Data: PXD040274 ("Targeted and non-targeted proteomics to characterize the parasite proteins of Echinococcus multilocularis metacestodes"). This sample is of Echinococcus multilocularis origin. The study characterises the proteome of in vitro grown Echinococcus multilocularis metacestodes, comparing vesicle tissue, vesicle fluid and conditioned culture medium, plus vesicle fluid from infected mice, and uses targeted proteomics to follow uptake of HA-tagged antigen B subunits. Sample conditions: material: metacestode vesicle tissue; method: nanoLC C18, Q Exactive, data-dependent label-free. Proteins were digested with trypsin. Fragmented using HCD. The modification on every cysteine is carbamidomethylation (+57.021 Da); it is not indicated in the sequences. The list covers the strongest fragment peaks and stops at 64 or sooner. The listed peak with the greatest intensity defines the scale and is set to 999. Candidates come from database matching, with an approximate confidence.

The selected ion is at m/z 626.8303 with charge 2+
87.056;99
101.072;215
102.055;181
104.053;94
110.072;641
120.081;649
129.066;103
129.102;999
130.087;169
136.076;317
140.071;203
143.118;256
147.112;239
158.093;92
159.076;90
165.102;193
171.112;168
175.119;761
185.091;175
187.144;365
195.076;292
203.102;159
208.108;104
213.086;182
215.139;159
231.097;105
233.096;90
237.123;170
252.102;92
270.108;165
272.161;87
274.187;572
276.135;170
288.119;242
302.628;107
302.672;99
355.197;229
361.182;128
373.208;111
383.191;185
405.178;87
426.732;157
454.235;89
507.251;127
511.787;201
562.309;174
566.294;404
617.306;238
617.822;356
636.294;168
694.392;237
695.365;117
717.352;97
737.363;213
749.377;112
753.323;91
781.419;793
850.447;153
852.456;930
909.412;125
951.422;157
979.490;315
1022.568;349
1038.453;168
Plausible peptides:
* ETGLASKYEVR (0.99)
Mods: none | Formula: C54H89N15O19 | Precursor mass error: +0.1 ppm | Matched intensity: 47% | Bond coverage: 9 of 10 | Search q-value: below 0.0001 | Source protein: Protein disulfide-isomerase (EmuJ_000094600, A0A087VY02) | Residues: 86-96 | Protein's organism: Echinococcus multilocularis | Observed mass: 1251.646 Da | Order not fixed by the main ion series: Y8-E9
Peak assignments:
87.056;99 (none)
101.072;215 (none)
102.055;181 (a1)
104.053;94 (none)
110.072;641 (none)
120.081;649 (none)
129.066;103 (none)
129.102;999 (none)
130.087;169 (none)
136.076;317 (imm. Y)
140.071;203 (none)
143.118;256 (int GL-CO)
147.112;239 (none)
158.093;92 (y1-NH3)
159.076;90 (int TG)
165.102;193 (none)
171.112;168 (int GL)
175.119;761 (y1)
185.091;175 (none)
187.144;365 (none)
195.076;292 (none)
203.102;159 (a2)
208.108;104 (none)
213.086;182 (b2-H2O)
215.139;159 (none)
231.097;105 (b2)
233.096;90 (none)
237.123;170 (none)
252.102;92 (none)
270.108;165 (b3-H2O)
272.161;87 (int TGL)
274.187;572 (y2)
276.135;170 (none)
288.119;242 (b3)
302.628;107 (none)
302.672;99 (none)
355.197;229 (none)
361.182;128 (none)
373.208;111 (none)
383.191;185 (b4-H2O)
405.178;87 (none)
426.732;157 (y7(2+))
454.235;89 (none)
507.251;127 (none)
511.787;201 (y9(2+))
562.309;174 (y10(2+))
566.294;404 (y4)
617.306;238 (none)
617.822;356 (prec-H2O(2+))
636.294;168 (none)
694.392;237 (y5)
695.365;117 (none)
717.352;97 (none)
737.363;213 (none)
749.377;112 (none)
753.323;91 (none)
781.419;793 (y6)
850.447;153 (none)
852.456;930 (y7)
909.412;125 (none)
951.422;157 (none)
979.490;315 (none)
1022.568;349 (y9)
1038.453;168 (none)